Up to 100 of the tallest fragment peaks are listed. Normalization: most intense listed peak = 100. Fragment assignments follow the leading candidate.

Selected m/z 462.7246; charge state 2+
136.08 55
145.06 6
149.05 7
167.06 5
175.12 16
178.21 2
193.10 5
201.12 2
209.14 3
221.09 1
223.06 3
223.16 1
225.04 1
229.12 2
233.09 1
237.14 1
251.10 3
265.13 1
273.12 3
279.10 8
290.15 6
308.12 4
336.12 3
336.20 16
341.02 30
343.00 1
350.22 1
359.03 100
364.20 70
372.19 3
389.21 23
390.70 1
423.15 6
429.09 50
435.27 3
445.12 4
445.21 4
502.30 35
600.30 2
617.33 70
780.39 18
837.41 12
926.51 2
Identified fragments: 136.08 is imm(Y) | 145.06 is b2 | 175.12 is y1 | 193.10 is int(GY-CO) | 201.12 is int(DI-CO) | 221.09 is int(GY) | 229.12 is int(DI) | 251.10 is int(YD-CO) | 273.12 is y2-NH3 | 279.10 is int(YD) | 290.15 is y2 | 308.12 is b3 | 336.12 is int(GYD) | 372.19 is y3-NH3 | 389.21 is y3 | 390.70 is y6 2+ | 423.15 is b4 | 502.30 is y4 | 600.30 is y5-NH3 | 617.33 is y5 | 780.39 is y6 | 837.41 is y7
Putative IDs:
#1 SGYDIVDR (99%)
PTMs: none
Monoisotopic mass: 923.4349 Da
Intensity explained: 48%
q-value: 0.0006
Protein match: Uncharacterized protein LOC113494676 isoform X1 (LOC113494676, A0A7E5VKP1)
Precursor neutral mass: 923.435 Da

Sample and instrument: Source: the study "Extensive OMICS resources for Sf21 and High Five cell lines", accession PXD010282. The study covers Spodoptera frugiperda and Trichoplusia ni. Experimental condition: strain: High Five; material: cells; extract: tryptic peptides, high pH reversed-phase prefractionated; method: MaxQuant Andromeda peak list, HCD FTMS. Cleavage enzyme: trypsin. The software merged each recognised isotope cluster into one peak at charge 1.